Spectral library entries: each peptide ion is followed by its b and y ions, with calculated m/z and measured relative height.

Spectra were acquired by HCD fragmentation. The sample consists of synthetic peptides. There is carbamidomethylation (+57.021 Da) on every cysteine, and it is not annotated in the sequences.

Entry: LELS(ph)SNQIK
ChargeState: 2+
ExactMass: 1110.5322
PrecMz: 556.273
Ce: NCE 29
peaks:
- mz: 147.113
  intensity: 47
  ann: "y1"
- mz: 243.134
  intensity: 100
  ann: "b2"
- mz: 260.197
  intensity: 13
  ann: "y2"
- mz: 356.218
  intensity: 4
  ann: "b3"
- mz: 388.255
  intensity: 4
  ann: "y3"
- mz: 435.210
  intensity: 15
  ann: "y7 2+"
- mz: 502.298
  intensity: 7
  ann: "y4"
- mz: 589.330
  intensity: 15
  ann: "y5"
- mz: 756.329
  intensity: 30
  ann: "y6"
- mz: 869.413
  intensity: 24
  ann: "y7"
- mz: 998.455
  intensity: 6
  ann: "y8"

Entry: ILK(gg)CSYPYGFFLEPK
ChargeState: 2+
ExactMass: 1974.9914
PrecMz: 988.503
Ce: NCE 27
peaks:
- mz: 147.113
  intensity: 2
  ann: "y1"
- mz: 227.175
  intensity: 5
  ann: "b2"
- mz: 244.166
  intensity: 45
  ann: "y2"
- mz: 373.208
  intensity: 6
  ann: "y3"
- mz: 469.313
  intensity: 42
  ann: "b3"
- mz: 486.292
  intensity: 6
  ann: "y4"
- mz: 629.344
  intensity: 8
  ann: "b4"
- mz: 633.361
  intensity: 12
  ann: "y5"
- mz: 716.376
  intensity: 5
  ann: "b5"
- mz: 837.451
  intensity: 10
  ann: "y7"
- mz: 875.419
  intensity: 67
  ann: "y13 2+"
- mz: 879.439
  intensity: 26
  ann: "b6"
- mz: 931.961
  intensity: 21
  ann: "y14 2+"
- mz: 1097.567
  intensity: 100
  ann: "y9"
- mz: 1260.630
  intensity: 23
  ann: "y10"
- mz: 1343.645
  intensity: 6
  ann: "b10"
- mz: 1347.662
  intensity: 30
  ann: "y11"
- mz: 1490.714
  intensity: 7
  ann: "b11"
- mz: 1507.693
  intensity: 52
  ann: "y12"
- mz: 1732.840
  intensity: 8
  ann: "b13"
- mz: 1749.830
  intensity: 5
  ann: "y13"

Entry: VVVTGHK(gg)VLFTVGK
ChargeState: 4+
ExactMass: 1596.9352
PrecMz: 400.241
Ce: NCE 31
peaks:
- mz: 147.113
  intensity: 29
  ann: "y1"
- mz: 199.144
  intensity: 52
  ann: "b2"
- mz: 204.134
  intensity: 100
  ann: "y2"
- mz: 303.203
  intensity: 42
  ann: "y3"
- mz: 404.250
  intensity: 51
  ann: "y4"
- mz: 551.319
  intensity: 32
  ann: "y5"
- mz: 571.838
  intensity: 31
  ann: "y9 2+"
- mz: 600.348
  intensity: 16
  ann: "y10 2+"
- mz: 650.872
  intensity: 78
  ann: "y11 2+"
- mz: 664.403
  intensity: 24
  ann: "y6"
- mz: 700.406
  intensity: 10
  ann: "y12 2+"
- mz: 763.471
  intensity: 14
  ann: "y7"
- mz: 1005.609
  intensity: 10
  ann: "y8"

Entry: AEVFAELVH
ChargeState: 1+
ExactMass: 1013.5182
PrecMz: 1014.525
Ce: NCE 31
peaks:
- mz: 156.077
  intensity: 100
  ann: "y1"
- mz: 255.145
  intensity: 50
  ann: "y2"
- mz: 300.155
  intensity: 50
  ann: "b3"
- mz: 368.229
  intensity: 46
  ann: "y3"
- mz: 447.224
  intensity: 41
  ann: "b4"
- mz: 497.272
  intensity: 26
  ann: "y4"
- mz: 518.261
  intensity: 40
  ann: "b5"
- mz: 647.304
  intensity: 85
  ann: "b6"
- mz: 760.388
  intensity: 56
  ann: "b7"

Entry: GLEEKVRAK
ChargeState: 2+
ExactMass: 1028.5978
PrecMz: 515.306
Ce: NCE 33
peaks:
- mz: 147.113
  intensity: 29
  ann: "y1"
- mz: 171.113
  intensity: 96
  ann: "b2"
- mz: 300.155
  intensity: 20
  ann: "b3"
- mz: 301.211
  intensity: 8
  ann: "y5 2+"
- mz: 365.732
  intensity: 9
  ann: "y6 2+"
- mz: 374.251
  intensity: 34
  ann: "y3"
- mz: 429.198
  intensity: 10
  ann: "b4"
- mz: 430.253
  intensity: 39
  ann: "y7 2+"
- mz: 473.319
  intensity: 69
  ann: "y4"
- mz: 486.795
  intensity: 21
  ann: "y8 2+"
- mz: 601.414
  intensity: 65
  ann: "y5"
- mz: 730.457
  intensity: 100
  ann: "y6"
- mz: 812.462
  intensity: 8
  ann: "b7"
- mz: 859.500
  intensity: 100
  ann: "y7"

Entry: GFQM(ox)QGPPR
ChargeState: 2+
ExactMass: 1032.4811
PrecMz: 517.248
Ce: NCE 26
peaks:
- mz: 175.119
  intensity: 12
  ann: "y1"
- mz: 205.097
  intensity: 31
  ann: "b2"
- mz: 272.172
  intensity: 14
  ann: "y2"
- mz: 277.656
  intensity: 3
  ann: "y5 2+"
- mz: 333.156
  intensity: 30
  ann: "b3"
- mz: 351.174
  intensity: 3
  ann: "y6 2+"
- mz: 369.224
  intensity: 100
  ann: "y3"
- mz: 415.203
  intensity: 94
  ann: "y7 2+"
- mz: 426.246
  intensity: 91
  ann: "y4"
- mz: 480.191
  intensity: 20
  ann: "b4"
- mz: 488.737
  intensity: 17
  ann: "y8 2+"
- mz: 554.305
  intensity: 51
  ann: "y5"
- mz: 608.250
  intensity: 12
  ann: "b5"
- mz: 665.271
  intensity: 26
  ann: "b6"
- mz: 701.340
  intensity: 77
  ann: "y6"
- mz: 762.324
  intensity: 2
  ann: "b7"
- mz: 829.398
  intensity: 50
  ann: "y7"
- mz: 859.377
  intensity: 2
  ann: "b8"